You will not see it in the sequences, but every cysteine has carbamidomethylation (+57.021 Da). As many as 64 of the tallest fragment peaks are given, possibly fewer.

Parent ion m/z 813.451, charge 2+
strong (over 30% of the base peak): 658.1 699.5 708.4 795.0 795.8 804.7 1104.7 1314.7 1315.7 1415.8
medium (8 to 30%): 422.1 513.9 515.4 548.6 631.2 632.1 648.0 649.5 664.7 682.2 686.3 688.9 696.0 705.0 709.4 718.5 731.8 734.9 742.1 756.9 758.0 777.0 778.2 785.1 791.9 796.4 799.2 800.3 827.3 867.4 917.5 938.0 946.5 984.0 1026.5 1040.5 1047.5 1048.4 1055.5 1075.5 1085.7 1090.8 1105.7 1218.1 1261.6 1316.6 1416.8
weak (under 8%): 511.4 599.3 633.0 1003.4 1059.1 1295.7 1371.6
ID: LPTPLGTFIYTQFK, firm, 99%
Modified residues: none | Molecular formula: C80H120N16O20 | Calculated mass: 1624.8865 Da | Matched intensity: 46% | Neutral mass: 1624.887 Da
What each peak is:
mz,ion
422.1,y3
686.3,y5
946.5,y7
1047.5,y8
1104.7,y9
1314.7,y11
658.1,y11(2+)
1415.8,y12
708.4,y12(2+)
756.9,y13(2+)
827.3,b8
1085.7,b10-H2O
804.7,precursor-H2O(2+)
1048.4,y8 iso1
1105.7,y9 iso1
1315.7,y11 iso1
1416.8,y12 iso1

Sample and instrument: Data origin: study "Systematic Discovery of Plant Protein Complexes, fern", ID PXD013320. Taxonomy: Ceratopteris richardii. The sample: run type: fraction series; material: frond extract; extract: native extract, size exclusion chromatography. Enzymatic digestion was performed using trypsin. Analysis was carried out on Orbitrap Fusion. The fragment scans are low resolution (about ±0.5 m/z).